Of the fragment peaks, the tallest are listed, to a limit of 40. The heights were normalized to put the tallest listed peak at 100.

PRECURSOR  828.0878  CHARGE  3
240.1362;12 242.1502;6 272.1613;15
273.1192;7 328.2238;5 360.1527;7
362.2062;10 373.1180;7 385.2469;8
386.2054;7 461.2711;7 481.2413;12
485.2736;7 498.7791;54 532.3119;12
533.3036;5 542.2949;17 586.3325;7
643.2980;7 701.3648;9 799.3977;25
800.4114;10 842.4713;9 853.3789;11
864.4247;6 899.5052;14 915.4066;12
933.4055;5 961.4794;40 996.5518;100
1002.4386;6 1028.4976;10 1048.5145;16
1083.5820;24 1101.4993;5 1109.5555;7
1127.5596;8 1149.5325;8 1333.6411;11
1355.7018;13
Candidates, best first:
1. GSIQVDGEELVSGQSPGPNVAVNTK - high
Elemental formula: C104H172N30O40
Theoretical neutral mass: 2481.2347 Da
Precursor error: +2.8 ppm
Cleavages seen: 12 of 24
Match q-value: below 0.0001
Precursor neutral mass: 2481.242 Da
Order not shown by the fragments: G1-Q4, D6-E9, S12-Q14, P18-V20, N23-K25
Assignments:
ion	m/z
y10	996.55
y10^2	498.78
y11	1083.58
y11^2	542.29
y9	899.51
y14	1355.70
b3-H2O	240.14
b9	915.41
y5	532.31
b10	1028.50
y3	362.21
y8	842.47
b11	1127.56
b5	485.27
int. SGQ	273.12
int. SGQS	360.15
b4	386.21
y4	461.27
b11-H2O	1109.56
int. IQ	242.15

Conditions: Proteolysis: trypsin. Which instrument and fragmentation? Orbitrap Fusion Lumos and HCD.